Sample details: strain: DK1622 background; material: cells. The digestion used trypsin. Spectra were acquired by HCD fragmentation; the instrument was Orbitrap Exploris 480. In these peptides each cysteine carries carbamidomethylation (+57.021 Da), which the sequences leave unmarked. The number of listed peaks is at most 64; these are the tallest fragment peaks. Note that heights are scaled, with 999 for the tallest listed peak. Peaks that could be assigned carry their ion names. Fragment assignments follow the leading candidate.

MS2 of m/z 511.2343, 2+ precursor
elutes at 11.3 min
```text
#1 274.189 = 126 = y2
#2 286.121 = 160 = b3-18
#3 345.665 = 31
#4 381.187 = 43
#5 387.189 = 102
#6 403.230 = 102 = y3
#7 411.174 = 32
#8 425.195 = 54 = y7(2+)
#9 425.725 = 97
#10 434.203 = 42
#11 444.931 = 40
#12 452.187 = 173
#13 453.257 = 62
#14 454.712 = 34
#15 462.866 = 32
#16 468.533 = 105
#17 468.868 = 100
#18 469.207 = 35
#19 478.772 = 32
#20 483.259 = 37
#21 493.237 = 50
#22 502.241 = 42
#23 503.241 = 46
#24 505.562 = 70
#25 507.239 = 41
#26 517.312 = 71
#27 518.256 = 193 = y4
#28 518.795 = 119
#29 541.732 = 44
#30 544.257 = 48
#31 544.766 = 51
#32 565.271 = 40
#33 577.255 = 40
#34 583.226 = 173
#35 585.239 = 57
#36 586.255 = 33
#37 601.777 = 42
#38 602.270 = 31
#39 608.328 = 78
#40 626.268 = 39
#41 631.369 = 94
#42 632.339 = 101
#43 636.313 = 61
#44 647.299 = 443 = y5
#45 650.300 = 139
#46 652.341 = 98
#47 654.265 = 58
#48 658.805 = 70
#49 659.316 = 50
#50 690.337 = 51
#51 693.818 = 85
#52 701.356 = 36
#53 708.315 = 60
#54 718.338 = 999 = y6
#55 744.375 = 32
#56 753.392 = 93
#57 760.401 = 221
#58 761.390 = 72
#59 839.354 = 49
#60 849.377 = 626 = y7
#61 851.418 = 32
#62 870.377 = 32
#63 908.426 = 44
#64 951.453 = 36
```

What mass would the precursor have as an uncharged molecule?
Result 1020.454 Da; calc: (m/z − 1.00728) × 2.

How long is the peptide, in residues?
Residues: 9.

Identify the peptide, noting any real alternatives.
ATMAEDEVR [very high, 99%]

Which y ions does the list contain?
y2, y3, y4, y5, y6 and y7.